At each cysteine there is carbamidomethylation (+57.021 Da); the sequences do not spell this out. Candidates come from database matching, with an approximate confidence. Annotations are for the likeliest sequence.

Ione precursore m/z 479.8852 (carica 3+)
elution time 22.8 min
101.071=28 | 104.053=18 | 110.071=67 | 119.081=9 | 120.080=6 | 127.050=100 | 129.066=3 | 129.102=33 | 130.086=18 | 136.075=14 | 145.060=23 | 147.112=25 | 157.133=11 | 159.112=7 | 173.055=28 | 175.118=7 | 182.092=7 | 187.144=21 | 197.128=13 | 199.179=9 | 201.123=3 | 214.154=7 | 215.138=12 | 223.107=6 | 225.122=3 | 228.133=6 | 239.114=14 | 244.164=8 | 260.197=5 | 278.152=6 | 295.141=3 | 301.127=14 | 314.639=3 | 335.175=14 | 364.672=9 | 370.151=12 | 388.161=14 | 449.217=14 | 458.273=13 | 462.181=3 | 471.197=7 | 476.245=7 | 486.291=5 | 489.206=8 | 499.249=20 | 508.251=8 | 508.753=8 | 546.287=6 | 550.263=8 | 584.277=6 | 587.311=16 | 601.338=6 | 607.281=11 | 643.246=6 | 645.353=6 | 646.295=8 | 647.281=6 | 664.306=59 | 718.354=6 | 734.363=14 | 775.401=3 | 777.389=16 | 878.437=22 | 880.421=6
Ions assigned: 147.112 y1; 278.152 y2; 335.175 y3; 449.217 y4; 550.263 y5; 607.281 y6; 664.306 y7; 777.389 y8; 878.437 y9; 508.251 y10++; 173.055 b2; 129.102 y1-H2O; 130.086 y1-NH3; 295.141 y6-H2O++; 646.295 y7-H2O; 647.281 y7-NH3; 499.249 y10-H2O++; 643.246 b6-H2O; 145.060 a2; 187.144 internal-TI-CO; 197.128 internal-TI-H2O; 215.138 internal-TI; 228.133 internal-IGG; 239.114 internal-HT; 301.127 internal-YH; 370.151 internal-SYH-H2O; 388.161 internal-SYH; 489.206 internal-SYHT; 104.053 immonium M; 110.071 immonium H; 136.075 immonium Y; 508.753 y10++ iso1
Likeliest peptide: GDSYHTIGGTNGMK (confidence 99%)
Matched intensity: 62%; Bond coverage: 11 of 13; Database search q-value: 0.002; Stretches of unproven order: G1-D2, S3-Y4

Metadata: The proteins underwent trypsin digestion. Note that the instrument was Q Exactive.